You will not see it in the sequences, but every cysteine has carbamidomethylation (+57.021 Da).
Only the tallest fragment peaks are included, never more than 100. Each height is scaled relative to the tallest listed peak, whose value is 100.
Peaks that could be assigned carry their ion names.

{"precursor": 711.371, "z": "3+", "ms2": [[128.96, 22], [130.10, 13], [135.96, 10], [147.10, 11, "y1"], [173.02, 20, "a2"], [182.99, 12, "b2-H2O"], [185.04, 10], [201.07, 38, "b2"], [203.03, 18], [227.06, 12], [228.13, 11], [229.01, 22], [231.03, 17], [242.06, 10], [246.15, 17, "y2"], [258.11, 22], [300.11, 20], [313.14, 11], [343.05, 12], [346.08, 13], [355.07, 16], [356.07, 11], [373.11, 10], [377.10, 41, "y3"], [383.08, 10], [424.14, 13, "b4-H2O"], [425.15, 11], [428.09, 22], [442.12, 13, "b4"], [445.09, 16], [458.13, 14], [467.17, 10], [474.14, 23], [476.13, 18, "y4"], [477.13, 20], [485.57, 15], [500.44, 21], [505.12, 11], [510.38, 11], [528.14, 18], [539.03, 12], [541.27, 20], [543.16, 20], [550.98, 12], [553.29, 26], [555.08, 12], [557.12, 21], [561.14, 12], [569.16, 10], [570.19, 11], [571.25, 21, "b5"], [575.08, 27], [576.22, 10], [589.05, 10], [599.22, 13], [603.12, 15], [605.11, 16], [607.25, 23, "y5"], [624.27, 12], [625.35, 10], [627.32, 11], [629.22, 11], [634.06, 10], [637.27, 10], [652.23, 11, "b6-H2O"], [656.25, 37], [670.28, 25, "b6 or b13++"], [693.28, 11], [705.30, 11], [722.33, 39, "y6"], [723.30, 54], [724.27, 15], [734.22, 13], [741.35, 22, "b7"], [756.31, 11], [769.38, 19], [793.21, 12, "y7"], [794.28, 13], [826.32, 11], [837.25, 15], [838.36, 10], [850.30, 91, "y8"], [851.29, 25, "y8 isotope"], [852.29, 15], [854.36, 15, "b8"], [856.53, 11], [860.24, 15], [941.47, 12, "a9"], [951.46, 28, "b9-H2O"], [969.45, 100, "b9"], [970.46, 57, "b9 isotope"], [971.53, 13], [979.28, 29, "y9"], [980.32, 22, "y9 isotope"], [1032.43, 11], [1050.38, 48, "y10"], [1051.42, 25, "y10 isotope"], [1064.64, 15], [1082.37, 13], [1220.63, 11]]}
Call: EALKEVALDIAEGADMVMVK
Probability: 0.99
Other contenders: nothing close
PTMs: none
Monoisotopic mass: 2131.0905 Da
Explained intensity: 42%
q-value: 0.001
From protein: Delta-aminolevulinic acid dehydratase (Tery_4608, Q10VZ2)
Species: Trichodesmium erythraeum
Measured neutral mass: 2131.091 Da

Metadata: The analysed material came from Trichodesmium erythraeum IMS101. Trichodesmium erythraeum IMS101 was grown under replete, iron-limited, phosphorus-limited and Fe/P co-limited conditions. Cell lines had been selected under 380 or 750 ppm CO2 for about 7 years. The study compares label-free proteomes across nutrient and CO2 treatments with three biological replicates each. Conditions of this sample: strain: IMS101. The proteins underwent trypsin digestion. Acquisition was done on Orbitrap Fusion. Fragment m/z values are accurate only to about 0.5.